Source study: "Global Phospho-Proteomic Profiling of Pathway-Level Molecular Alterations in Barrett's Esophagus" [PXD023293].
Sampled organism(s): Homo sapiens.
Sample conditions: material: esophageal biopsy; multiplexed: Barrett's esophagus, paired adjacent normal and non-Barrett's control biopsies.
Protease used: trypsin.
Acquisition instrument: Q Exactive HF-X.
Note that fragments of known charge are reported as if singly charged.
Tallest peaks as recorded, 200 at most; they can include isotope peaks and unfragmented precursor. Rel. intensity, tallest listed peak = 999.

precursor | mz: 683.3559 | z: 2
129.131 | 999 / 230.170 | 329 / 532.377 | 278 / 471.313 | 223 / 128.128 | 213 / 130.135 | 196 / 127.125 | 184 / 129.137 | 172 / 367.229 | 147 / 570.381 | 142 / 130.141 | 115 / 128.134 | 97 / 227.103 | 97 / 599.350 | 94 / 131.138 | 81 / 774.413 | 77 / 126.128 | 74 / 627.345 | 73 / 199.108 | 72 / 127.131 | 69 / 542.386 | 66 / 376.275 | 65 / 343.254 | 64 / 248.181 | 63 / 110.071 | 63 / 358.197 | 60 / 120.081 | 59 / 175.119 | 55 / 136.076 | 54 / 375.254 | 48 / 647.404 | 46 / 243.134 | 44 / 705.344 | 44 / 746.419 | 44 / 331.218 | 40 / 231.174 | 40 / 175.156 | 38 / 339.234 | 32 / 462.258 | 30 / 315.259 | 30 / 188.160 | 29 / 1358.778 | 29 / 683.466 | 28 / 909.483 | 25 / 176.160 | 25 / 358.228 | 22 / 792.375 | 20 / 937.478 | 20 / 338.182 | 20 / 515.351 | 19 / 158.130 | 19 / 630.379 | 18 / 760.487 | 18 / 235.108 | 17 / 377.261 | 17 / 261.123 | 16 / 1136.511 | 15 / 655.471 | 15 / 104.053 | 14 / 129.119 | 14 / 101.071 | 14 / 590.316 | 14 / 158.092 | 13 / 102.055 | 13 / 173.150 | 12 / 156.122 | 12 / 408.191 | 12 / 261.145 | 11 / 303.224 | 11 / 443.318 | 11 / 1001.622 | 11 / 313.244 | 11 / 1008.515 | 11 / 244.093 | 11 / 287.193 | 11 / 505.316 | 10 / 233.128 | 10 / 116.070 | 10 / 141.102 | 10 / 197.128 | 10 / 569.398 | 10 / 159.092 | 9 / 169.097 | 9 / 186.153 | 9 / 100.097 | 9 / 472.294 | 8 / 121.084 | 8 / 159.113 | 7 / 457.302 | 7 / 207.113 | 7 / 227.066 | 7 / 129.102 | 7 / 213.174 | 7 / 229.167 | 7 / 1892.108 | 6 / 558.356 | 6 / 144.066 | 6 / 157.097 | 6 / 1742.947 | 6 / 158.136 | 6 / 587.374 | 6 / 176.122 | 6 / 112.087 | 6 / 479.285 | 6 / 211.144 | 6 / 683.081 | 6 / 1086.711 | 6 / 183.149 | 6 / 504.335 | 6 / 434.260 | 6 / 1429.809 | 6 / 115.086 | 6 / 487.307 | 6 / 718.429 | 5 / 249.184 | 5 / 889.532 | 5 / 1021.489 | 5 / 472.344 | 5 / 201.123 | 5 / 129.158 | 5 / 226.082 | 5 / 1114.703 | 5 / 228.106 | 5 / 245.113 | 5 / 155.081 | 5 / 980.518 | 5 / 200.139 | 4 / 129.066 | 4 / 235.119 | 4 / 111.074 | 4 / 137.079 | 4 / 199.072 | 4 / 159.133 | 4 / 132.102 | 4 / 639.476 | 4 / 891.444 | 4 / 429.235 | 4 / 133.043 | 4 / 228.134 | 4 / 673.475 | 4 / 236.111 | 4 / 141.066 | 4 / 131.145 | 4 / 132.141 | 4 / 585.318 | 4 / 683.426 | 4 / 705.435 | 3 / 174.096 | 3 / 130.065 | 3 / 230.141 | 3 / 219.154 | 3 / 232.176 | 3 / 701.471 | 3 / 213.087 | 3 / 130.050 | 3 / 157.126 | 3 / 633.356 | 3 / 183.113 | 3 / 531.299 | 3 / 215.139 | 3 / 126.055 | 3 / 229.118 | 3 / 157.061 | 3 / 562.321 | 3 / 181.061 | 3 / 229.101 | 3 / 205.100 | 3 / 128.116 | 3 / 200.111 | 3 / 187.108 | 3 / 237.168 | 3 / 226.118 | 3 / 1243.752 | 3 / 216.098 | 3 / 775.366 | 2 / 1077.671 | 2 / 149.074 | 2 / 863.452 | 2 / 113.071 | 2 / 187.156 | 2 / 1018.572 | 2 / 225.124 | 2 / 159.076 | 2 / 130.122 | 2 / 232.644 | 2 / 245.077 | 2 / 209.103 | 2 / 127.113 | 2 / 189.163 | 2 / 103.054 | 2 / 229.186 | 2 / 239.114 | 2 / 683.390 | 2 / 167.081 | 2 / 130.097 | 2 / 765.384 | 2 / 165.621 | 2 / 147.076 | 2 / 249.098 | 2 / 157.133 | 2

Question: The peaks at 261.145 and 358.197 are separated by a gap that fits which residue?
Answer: gap=97.052; residue=proline (P); residue mass=97.053

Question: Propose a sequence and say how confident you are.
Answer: (+229.16)-HPYFYAPEL, very high

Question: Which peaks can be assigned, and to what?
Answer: 132.10 y1 +L; 261.15 y2 +E; 358.20 y3 +P; 429.24 y4 +A; 367.23 b1 +(+229.16)-H; 627.35 b3 +PY; 774.41 b4 +F; 937.48 b5 +Y; 1008.52 b6 +A; 243.13 y2-H2O; 339.23 a1; 599.35 a3; 746.42 a4; 909.48 a5; 980.52 a6; 408.19 PYF internal; 102.06 immonium E; 110.07 immonium H; 120.08 immonium F; 136.08 immonium Y; 230.17 whole tag; 126.13 tag reporter; 127.13 tag reporter; 127.13 tag reporter; 128.13 tag reporter; 128.13 tag reporter; 129.13 tag reporter; 129.14 tag reporter; 130.14 tag reporter; 130.14 tag reporter; 131.14 tag reporter; 131.15 tag reporter; 111.07 immonium H iso1; 121.08 immonium F iso1; 132.14 tag reporter iso1; 137.08 immonium Y iso1; 231.17 whole tag iso1; 232.18 whole tag iso2

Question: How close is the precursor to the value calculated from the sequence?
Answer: Theory gives m/z 683.3557; the error is then +0.3 ppm.

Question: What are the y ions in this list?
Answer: y1, y2, y3 and y4.

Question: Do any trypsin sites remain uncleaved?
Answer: None.